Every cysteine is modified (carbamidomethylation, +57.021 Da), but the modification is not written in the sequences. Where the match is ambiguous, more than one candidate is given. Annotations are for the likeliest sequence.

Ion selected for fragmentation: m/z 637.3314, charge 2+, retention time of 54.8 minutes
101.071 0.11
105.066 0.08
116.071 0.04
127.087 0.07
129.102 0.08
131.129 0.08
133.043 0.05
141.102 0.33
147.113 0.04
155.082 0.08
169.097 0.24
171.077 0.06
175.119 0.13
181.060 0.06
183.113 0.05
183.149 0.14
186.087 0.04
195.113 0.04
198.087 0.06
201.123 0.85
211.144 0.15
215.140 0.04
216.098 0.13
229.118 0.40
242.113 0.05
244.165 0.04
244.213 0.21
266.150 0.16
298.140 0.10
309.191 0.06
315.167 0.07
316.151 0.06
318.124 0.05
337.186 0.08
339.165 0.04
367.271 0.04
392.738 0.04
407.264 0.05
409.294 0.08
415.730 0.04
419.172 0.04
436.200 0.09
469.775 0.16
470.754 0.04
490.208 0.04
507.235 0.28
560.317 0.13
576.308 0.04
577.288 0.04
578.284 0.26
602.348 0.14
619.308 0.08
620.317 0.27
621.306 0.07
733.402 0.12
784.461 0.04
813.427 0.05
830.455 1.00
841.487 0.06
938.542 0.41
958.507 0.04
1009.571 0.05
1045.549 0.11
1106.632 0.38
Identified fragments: 175.119: y1, 436.200: y3, 507.235: y4, 620.317: y5, 733.402: y6, 830.455: y7, 415.730: y7++, 958.507: y8, 1045.549: y9, 229.118: b2, 316.151: b3, 318.124: y2-NH3, 419.172: y3-NH3, 490.208: y4-NH3, 813.427: y7-NH3, 470.754: y8-H2O++, 298.140: b3-H2O, 201.123: a2, 183.149: int. PL-CO, 198.087: int. SQ-H2O, 211.144: int. PL, 216.098: int. SQ, 101.071: immonium Q, 133.043: immonium C(cam)
Best candidate: DLSQPLIATCR, probability 99%
Modifications: only the fixed ones
Monoisotopic mass: 1272.6496 Da
Precursor mass error: -1.1 ppm
Intensity explained: 51%
Cleavages seen: 8 of 10
Source protein: Thiosulfate sulfurtransferase (TST, Q16762)
Protein positions: 239-249
Observed mass: 1272.648 Da
Apparently also in the isolation window: APPAPGPGQLTLR [z=2] - 169.097: b2, 266.150: b3, 337.186: b4, 841.487: y8, 938.542: y9, 1106.632: y11

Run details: This sample is of Homo sapiens origin. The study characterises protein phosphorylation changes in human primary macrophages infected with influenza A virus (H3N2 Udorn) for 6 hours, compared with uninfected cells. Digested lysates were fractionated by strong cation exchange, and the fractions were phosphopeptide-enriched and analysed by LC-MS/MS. HEPES/NP-40 lysis, reduction, alkylation, in-solution trypsin digestion, C18 desalting, SCX fractionation, Fe-IMAC phosphopeptide enrichment; EASY-nLC C18 nano-LC on a Q Exactive, positive-mode DDA top-10 HCD, 110 min gradient. The technique used to fragment the peptides was HCD.